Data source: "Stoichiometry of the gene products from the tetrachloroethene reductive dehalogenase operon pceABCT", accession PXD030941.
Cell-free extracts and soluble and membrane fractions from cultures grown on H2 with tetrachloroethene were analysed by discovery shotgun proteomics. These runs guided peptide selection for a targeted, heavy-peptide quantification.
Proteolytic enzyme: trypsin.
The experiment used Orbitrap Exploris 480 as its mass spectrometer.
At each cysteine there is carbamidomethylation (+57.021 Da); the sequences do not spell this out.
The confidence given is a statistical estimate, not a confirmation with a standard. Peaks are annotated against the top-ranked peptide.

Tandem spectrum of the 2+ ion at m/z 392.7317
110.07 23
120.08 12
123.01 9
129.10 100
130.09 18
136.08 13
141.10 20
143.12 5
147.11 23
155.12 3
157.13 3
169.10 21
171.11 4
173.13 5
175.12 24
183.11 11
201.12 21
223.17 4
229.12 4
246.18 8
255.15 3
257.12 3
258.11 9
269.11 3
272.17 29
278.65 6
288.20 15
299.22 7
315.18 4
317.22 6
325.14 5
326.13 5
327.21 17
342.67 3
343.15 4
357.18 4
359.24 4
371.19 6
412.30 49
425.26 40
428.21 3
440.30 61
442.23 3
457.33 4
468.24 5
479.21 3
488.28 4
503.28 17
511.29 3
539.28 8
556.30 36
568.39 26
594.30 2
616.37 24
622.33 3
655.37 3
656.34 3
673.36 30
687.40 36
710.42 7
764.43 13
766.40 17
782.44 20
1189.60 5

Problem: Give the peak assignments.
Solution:
m/z 147.11: y1+ +K
m/z 246.18: y2+ +V
m/z 317.22: y3+ +A
m/z 503.28: y5+ +GE
m/z 616.37: y6+ +I
m/z 687.40: y7+ +A
m/z 169.10: b2+ +PA
m/z 468.24: b5+ +IGE
m/z 539.28: b6+ +A
m/z 129.10: y1-H2O+
m/z 130.09: y1-NH3+
m/z 141.10: a2+
m/z 511.29: a6+
m/z 258.11: GEA internal
m/z 357.18: GEAV internal
m/z 371.19: AIGE internal

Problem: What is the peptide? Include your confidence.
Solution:
  PAIGEAVK (confident, 99%)